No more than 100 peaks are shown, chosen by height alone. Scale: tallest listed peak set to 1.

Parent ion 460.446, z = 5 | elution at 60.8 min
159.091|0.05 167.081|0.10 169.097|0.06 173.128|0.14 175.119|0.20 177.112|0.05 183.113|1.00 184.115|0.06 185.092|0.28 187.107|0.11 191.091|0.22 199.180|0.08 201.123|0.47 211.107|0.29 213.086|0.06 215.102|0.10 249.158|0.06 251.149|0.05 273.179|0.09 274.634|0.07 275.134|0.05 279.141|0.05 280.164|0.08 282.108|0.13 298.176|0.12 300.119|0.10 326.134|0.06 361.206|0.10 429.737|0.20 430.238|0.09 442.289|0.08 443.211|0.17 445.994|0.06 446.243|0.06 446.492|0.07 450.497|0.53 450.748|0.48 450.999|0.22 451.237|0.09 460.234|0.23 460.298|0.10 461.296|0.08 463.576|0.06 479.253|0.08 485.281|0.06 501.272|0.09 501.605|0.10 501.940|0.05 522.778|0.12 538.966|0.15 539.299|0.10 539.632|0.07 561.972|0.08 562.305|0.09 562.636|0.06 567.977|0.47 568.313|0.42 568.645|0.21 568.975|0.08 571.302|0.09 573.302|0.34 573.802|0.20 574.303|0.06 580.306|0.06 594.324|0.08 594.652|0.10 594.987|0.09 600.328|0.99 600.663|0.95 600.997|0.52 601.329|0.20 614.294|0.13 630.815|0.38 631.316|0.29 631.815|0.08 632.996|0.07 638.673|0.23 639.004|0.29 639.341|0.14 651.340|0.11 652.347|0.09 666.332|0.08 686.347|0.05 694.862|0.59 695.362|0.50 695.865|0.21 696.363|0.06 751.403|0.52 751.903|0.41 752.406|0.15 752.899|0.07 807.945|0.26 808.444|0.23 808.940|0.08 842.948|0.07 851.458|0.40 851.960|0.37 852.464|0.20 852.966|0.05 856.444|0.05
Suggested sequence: GVEVDPSLIKDTWHQVYRR 99%
Elemental formula: C103H160N30O30 | Calculated monoisotopic mass: 2297.1917 Da | Matched intensity: 76% | Bonds covered: 12 of 18 | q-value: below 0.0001 | Measured neutral mass: 2297.194 Da | Order not shown by the fragments: G1-V4, Q15-R18
Fragment matches: y1 (175.119); y5 2+ (361.206); y6 2+ (429.737); y7 2+ (522.778); y8 2+ (573.302); y9 2+ (630.815); y10 2+ (694.862); y10 3+ (463.576); y11 2+ (751.403); y11 3+ (501.272); y12 2+ (807.945); y12 3+ (538.966); y13 2+ (851.458); y13 3+ (567.977); y14 3+ (600.328); y15 3+ (638.673); y10-NH3 2+ (686.347); y13-NH3 2+ (842.948); int(PS-H2O) (167.081); int(SL-CO) (173.128); int(SL-H2O) (183.113); int(PS) (185.092); int(VD-CO) (187.107); int(SL) (201.123); int(DP) (213.086); int(VD) (215.102); int(PSL-H2O) (280.164); int(DPS-H2O) (282.108); int(PSL) (298.176); int(DPS) (300.119); int(VEVD) (443.211); immonium W (159.091); int(SL-H2O) 13C (184.115); y6 2+ 13C (430.238); y11 3+ 13C (501.605); y11 3+ 13C2 (501.940); y12 3+ 13C (539.299); y12 3+ 13C2 (539.632); y13 3+ 13C (568.313); y13 3+ 13C2 (568.645); y13 3+ 13C3 (568.975); y8 2+ 13C (573.802); y8 2+ 13C2 (574.303); y14 3+ 13C (600.663); y14 3+ 13C2 (600.997); y14 3+ 13C3 (601.329); y9 2+ 13C (631.316); y9 2+ 13C2 (631.815); y15 3+ 13C (639.004); y15 3+ 13C2 (639.341); y10 2+ 13C (695.362); y10 2+ 13C2 (695.865); y10 2+ 13C3 (696.363); y11 2+ 13C (751.903); y11 2+ 13C2 (752.406); y12 2+ 13C (808.444); y12 2+ 13C2 (808.940); y13 2+ 13C (851.960); y13 2+ 13C2 (852.464); y13 2+ 13C3 (852.966)

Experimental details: Source species: Homo sapiens. Conditions of this sample: strain: HEK293; material: cell lysate; extract: GFP-Trap affinity pull-down. Digestion: trypsin. Spectra were acquired by HCD fragmentation; the instrument was Q Exactive HF-X.